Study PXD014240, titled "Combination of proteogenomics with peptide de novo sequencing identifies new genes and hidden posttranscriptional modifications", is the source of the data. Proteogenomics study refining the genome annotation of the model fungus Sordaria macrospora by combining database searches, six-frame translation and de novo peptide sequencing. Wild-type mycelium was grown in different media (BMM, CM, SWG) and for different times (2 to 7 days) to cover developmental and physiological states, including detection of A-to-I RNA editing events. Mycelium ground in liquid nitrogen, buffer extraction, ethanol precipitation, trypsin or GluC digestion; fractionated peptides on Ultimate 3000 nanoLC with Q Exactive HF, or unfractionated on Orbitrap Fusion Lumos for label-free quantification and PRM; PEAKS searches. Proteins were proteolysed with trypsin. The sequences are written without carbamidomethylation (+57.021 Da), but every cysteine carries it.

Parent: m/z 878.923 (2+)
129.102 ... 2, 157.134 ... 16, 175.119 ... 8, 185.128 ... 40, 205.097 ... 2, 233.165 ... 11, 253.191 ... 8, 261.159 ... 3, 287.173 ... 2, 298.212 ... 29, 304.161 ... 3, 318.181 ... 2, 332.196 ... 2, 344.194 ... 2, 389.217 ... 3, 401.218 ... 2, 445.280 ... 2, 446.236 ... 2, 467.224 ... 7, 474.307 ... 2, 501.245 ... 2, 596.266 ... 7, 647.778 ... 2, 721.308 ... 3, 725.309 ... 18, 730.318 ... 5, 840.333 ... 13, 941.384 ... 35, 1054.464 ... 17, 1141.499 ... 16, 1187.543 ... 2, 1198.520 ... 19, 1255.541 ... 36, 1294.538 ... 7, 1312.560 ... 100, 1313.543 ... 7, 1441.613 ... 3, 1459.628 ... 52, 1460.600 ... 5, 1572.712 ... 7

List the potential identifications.
ALLFGGGSLTDEEYER, probability 99%

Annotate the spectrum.
157.134: a2 | 175.119: y1 | 185.128: b2 | 205.097: int. FG | 233.165: int. LF-CO | 261.159: int. LF | 298.212: b3 | 304.161: y2 | 318.181: int. LFG | 445.280: b4 | 467.224: y3 | 596.266: y4 | 647.778: y12-H2O(2+) | 721.308: y13-H2O(2+) | 725.309: y5 | 730.318: y13(2+) | 840.333: y6 | 941.384: y7 | 1054.464: y8 | 1141.499: y9 | 1198.520: y10 | 1255.541: y11 | 1312.560: y12 | 1441.613: y13-H2O | 1459.628: y13 | 1572.712: y14